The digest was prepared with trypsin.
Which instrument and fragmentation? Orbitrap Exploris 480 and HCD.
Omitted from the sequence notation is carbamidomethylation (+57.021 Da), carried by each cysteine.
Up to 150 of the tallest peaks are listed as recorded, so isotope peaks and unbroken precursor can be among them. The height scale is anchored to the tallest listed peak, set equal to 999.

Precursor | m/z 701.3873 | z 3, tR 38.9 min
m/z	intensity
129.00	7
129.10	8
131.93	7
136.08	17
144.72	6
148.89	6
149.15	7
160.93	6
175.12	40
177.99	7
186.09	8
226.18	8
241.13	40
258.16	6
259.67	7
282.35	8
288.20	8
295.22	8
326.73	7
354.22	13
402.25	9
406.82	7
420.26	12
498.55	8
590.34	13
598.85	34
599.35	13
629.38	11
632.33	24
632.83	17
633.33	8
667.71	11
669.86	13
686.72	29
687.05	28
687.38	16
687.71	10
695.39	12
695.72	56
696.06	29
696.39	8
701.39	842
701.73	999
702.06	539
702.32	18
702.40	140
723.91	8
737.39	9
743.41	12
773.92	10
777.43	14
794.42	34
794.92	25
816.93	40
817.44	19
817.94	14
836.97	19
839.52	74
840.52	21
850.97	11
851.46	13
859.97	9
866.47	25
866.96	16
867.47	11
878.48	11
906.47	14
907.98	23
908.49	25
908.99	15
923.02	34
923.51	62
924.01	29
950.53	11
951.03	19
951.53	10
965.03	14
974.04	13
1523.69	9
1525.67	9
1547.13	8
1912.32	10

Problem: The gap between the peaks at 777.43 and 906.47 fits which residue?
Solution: A difference of 129.04 is observed; it matches glutamate (E), residue mass 129.04.

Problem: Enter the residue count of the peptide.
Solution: Its length is 18 residues.

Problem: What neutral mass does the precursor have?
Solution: From (m/z − 1.00728) × 3 we get 2101.140 Da.

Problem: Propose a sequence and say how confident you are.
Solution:
1. TRLVSGYENSRPININLR (99%)

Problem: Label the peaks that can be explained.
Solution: 701.73 (prec^3 M+1), 701.39 (prec^3), 702.06 (prec^3 M+2), 702.40 (prec^3 M+3), 839.52 (y7), 923.51 (y16^2 M+1), 695.72 (prec-NH3^3), 816.93 (y14^2), 175.12 (y1), 241.13 (b2-NH3), 923.02 (y16^2), 598.85 (y10^2), 794.42 (b14^2), 696.06 (prec-NH3^3 M+1), 924.01 (y16^2 M+2), 866.47 (y15^2), 908.49 (b16^2 M+1), 794.92 (b14^2 M+1), 632.33 (b11^2), 907.98 (b16^2), 840.52 (y7 M+1), 817.44 (y14^2 M+1), 632.83 (b11^2 M+1), 136.08 (Y immonium), 866.96 (y15^2 M+1), 908.99 (b16^2 M+2), 906.47 (b8), 817.94 (y14^2 M+2), 777.43 (b7), 599.35 (y10^2 M+1), 851.46 (b15^2 M+1), 354.22 (b3-NH3), 590.34 (y10-NH3^2), 695.39 (prec-H2O^3), 420.26 (y7^2), 629.38 (y5), 850.97 (b15^2), 867.47 (y15^2 M+2), 878.48 (a8), 667.71 (y17^3), 737.39 (b13^2), 402.25 (y3), 696.39 (prec-NH3^3 M+2), 288.20 (y2), 633.33 (b11^2 M+2), 258.16 (b2)